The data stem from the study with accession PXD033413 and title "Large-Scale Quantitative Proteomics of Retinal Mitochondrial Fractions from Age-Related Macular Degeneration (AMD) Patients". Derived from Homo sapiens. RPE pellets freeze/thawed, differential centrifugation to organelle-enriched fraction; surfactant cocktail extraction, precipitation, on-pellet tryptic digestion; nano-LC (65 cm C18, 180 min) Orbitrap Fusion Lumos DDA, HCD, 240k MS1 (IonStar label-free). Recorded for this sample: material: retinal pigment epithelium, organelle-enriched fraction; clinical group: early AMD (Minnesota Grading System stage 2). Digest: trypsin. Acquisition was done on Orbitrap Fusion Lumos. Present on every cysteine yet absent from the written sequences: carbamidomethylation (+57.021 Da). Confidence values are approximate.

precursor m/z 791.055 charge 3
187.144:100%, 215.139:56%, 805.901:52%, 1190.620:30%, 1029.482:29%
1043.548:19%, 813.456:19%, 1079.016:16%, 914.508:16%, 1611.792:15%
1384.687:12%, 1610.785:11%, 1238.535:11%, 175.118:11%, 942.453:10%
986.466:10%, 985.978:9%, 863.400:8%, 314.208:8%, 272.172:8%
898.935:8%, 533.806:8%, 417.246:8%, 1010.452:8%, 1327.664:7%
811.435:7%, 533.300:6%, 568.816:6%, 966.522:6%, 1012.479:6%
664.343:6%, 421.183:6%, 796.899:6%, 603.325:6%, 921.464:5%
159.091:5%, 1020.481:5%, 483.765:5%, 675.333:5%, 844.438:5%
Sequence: TLVSSSADPEGHFETPIWIER
Assignment confidence: confident
Formula: C106H159N27O35; Bond coverage: 15 of 20; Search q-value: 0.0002; Species: Homo sapiens; Observed mass: 2370.143 Da; Cleavage: one end was not made by the enzyme; Residues the ladder does not order: T1-L2, A7-D8, P9-E10, P16-I17, I19-E20
Matched peaks: 159.091 (imm. W) | 175.118 (y1) | 187.144 (a2) | 215.139 (b2) | 314.208 (b3) | 417.246 (y3) | 421.183 (internal-PEGH) | 603.325 (y4) | 664.343 (y10++) | 796.899 (y13-H2O++) | 805.901 (y13++) | 813.456 (y6) | 898.935 (y15++) | 914.508 (y7) | 942.453 (y16++) | 985.978 (y17++) | 1020.481 (y18-H2O++) | 1029.482 (y18++) | 1043.548 (y8) | 1079.016 (y19++) | 1190.620 (y9) | 1327.664 (y10) | 1384.687 (y11) | 1610.785 (y13) | 1611.792 (y13 M+1)